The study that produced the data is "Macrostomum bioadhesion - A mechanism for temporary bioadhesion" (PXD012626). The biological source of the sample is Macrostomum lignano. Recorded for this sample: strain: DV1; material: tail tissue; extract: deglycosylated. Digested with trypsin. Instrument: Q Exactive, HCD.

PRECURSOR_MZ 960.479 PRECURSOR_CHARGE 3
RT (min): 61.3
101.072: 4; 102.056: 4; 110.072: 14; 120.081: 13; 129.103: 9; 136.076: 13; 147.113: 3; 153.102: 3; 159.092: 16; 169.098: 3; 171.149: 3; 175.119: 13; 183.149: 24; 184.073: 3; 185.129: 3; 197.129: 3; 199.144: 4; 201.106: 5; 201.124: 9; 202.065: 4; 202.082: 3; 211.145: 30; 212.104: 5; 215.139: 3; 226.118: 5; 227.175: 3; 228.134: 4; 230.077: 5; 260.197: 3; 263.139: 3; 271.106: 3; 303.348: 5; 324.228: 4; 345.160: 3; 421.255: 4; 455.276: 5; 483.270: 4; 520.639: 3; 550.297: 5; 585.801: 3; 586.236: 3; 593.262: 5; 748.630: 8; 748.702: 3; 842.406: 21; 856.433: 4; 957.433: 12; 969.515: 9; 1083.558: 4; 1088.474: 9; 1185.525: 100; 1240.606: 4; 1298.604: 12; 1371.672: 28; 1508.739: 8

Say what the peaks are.
Imm-E 102.056 | Imm-H 110.072 | Imm-F 120.081 | Imm-Y 136.076 | a2 171.149 | y1 175.119 | internal PL-CO 183.149 | internal NS-H2O 184.073 | b2 199.144 | internal NS 202.082 | internal PL 211.145 | internal NP 212.104 | internal LL 227.175 | internal LN 228.134 | internal PLL 324.228 | y3 421.255 | a4 455.276 | b4 483.270 | y4 550.297 | b10^2+ 585.801 | y9^2+ 593.262 | y6 842.406 | b7 856.433 | y7 957.433 | b8 969.515 | b9 1083.558 | y8 1088.474 | y9 1185.525 | b11-NH3 1240.606 | y10 1298.604 | b12 1371.672 | y12 1508.739

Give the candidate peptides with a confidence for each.
VVFHPEFLNSSNPLLPMDYEEFVR (confidence 0.99)